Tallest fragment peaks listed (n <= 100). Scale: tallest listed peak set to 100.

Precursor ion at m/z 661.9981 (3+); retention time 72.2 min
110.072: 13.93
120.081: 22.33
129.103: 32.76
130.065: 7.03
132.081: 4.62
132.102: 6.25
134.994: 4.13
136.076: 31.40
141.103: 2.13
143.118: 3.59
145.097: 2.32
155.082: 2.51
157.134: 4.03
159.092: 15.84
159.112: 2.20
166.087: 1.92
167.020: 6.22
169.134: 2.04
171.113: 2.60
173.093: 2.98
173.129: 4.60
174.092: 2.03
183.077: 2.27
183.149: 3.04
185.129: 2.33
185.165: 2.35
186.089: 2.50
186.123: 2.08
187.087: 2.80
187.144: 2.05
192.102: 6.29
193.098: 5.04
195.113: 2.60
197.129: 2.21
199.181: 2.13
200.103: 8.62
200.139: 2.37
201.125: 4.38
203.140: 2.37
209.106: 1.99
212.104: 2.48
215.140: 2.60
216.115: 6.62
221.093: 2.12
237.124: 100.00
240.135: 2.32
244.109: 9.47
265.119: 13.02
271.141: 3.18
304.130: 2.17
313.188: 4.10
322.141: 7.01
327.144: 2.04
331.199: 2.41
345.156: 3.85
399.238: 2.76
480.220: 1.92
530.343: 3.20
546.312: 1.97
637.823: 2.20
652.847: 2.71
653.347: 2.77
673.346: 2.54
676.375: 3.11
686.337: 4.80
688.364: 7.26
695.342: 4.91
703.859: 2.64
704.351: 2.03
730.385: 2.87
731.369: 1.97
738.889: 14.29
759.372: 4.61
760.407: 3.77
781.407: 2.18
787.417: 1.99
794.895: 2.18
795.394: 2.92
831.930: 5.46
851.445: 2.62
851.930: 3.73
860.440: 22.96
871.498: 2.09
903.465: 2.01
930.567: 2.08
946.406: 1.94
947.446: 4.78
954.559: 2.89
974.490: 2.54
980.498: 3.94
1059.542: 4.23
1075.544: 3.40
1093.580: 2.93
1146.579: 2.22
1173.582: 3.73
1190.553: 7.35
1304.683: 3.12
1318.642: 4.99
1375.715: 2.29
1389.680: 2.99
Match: TYGWTANMERIMKAQAL
Reliability: 0.99
Modifications: none
Calculated mass: 1982.9706 Da
Error: +0.9 ppm
Share of listed intensity explained: 54%
Peaks accounted for:
- 237.124: a2
- 136.076: imm Y
- 860.440: y15^2
- 159.092: imm W
- 738.889: y13^2
- 265.119: b2
- 244.109: internal-GW
- 200.103: internal-AQ
- 688.364: y12^2
- 322.141: b3
- 216.115: internal-GW-28
- 132.102: y1
- 831.930: y14^2
- 193.098: internal-YG-28
- 313.188: y3-18
- 345.156: internal-GWT
- 851.930: y15-17^2
- 271.141: internal-AQA
- 1304.683: y11
- 173.093: internal-TA
- 653.347: y11^2 M+1
- 399.238: internal-ERI
- 652.847: y11^2
- 155.082: internal-TA-18
- 186.089: internal-AN
- 331.199: y3
- 203.140: y2
- 200.139: internal-KA
- 185.129: y2-18
- 145.097: internal-TA-28
- 1375.715: y12
- 304.130: b3-18
- 221.093: internal-YG
- 930.567: y8
- 327.144: internal-GWT-18

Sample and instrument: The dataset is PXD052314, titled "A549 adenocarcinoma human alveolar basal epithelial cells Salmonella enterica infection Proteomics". Organisms in this study: Escherichia coli and Homo sapiens. Note that the peptides were measured with no protease digestion. Peptides were fragmented with HCD and the spectra were recorded on Orbitrap Exploris 480.